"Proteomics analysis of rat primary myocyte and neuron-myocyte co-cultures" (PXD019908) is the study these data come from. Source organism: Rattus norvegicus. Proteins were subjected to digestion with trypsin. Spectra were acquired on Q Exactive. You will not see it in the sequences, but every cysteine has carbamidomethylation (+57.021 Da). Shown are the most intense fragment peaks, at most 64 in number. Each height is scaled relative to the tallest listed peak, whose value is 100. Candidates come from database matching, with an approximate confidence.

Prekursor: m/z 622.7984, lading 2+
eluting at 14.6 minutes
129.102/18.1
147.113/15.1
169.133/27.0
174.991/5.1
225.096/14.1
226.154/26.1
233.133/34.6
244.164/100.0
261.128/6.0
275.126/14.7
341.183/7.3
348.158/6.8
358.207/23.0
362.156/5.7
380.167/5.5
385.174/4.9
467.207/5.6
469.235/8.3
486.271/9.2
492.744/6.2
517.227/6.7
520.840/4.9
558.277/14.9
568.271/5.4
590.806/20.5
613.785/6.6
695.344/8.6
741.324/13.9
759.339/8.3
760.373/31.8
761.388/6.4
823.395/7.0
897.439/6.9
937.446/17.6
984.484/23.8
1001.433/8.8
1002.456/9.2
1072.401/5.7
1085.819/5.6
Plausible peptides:
  M[+15.9949]ISHHHQNPK - 99%
Molecular formula: C52H81N19O15S
Mass error: -4.6 ppm
Matched peaks: 244.164 y2+ | 233.133 a2+ | 760.373 y6+ | 226.154 y2-H2O+ | 984.484 y8+ | 358.207 y3+ | 129.102 y1-H2O+ | 147.113 y1+ | 558.277 b5-CH4SO+ | 275.126 internal HH | 225.096 internal SH | 741.324 b6-H2O+ | 486.271 y4+ | 1001.433 b8+ | 759.339 b6+ | 469.235 y4-NH3+ | 341.183 y3-NH3+ | 823.395 b7-CH4SO+ | 897.439 y7+ | 348.158 b3+ | 517.227 internal HHQN | 613.785 prec-H2O++ | 492.744 y8++ | 261.128 b2+ | 362.156 internal SHH | 467.207 b4-H2O+ | 380.167 b6++